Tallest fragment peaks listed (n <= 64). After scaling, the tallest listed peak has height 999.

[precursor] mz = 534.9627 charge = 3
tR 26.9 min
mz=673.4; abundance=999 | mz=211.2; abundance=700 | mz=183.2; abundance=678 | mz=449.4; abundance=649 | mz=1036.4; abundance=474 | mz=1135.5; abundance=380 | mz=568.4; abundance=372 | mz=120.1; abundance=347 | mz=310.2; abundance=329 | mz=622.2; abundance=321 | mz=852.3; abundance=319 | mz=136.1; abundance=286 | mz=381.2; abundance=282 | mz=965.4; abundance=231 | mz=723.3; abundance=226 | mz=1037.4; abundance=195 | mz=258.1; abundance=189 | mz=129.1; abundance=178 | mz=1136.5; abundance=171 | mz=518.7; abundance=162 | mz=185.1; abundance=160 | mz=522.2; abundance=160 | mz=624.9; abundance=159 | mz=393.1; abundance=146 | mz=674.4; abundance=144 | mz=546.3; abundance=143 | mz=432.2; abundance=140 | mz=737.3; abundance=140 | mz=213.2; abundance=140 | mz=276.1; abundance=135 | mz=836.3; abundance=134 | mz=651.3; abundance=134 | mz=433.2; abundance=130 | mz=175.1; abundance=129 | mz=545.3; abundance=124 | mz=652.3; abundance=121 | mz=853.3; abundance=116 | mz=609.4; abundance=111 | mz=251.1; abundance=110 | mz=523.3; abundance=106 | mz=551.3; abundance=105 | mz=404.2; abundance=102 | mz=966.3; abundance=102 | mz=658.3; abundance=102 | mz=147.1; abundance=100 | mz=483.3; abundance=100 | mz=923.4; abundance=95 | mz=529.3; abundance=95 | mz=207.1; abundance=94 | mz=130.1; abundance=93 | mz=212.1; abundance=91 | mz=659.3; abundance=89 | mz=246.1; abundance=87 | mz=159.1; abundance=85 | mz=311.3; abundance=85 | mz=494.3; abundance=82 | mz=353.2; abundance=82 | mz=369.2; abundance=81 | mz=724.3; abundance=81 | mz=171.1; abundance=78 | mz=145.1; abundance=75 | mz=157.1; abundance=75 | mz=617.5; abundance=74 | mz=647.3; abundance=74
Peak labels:
  147.1 y1 +K
  276.1 y2 +E
  404.2 y3 +K
  551.3 y4 +F
  622.2 y5 +A
  737.3 y6 +D
  369.2 y6^2+
  852.3 y7 +D
  965.4 y8 +I
  483.3 y8^2+
  1036.4 y9 +A
  518.7 y9^2+
  1135.5 y10 +V
  568.4 y10^2+
  624.9 y11^2+ +L
  673.4 y12^2+ +P
  449.4 y12^3+
  145.1 b2 +SG
  258.1 b3 +I
  120.1 imm F
  853.3 y7 iso1
  966.3 y8 iso1
  1037.4 y9 iso1
  1136.5 y10 iso1
Hits: {"SGIPLVAIDDAFKEK": "confident, 99%"}
Chemical formula: C73H119N17O23; Calculated mass: 1601.8665 Da; Precursor error: -0.1 ppm; Bonds covered: 13 of 14; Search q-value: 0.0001; Precursor neutral mass: 1601.866 Da; Stretches of unproven order: S1-G2

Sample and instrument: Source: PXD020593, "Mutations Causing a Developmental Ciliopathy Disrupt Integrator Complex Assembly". The study covers Drosophila melanogaster and Homo sapiens. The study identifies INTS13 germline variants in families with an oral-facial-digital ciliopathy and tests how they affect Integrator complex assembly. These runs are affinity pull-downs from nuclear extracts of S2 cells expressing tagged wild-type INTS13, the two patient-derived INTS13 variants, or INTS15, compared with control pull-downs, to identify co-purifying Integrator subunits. Experimental condition: strain: S2. The peptides come from proteins digested with trypsin. Data were collected on Orbitrap Fusion. Fragment tolerance: 0.5 m/z.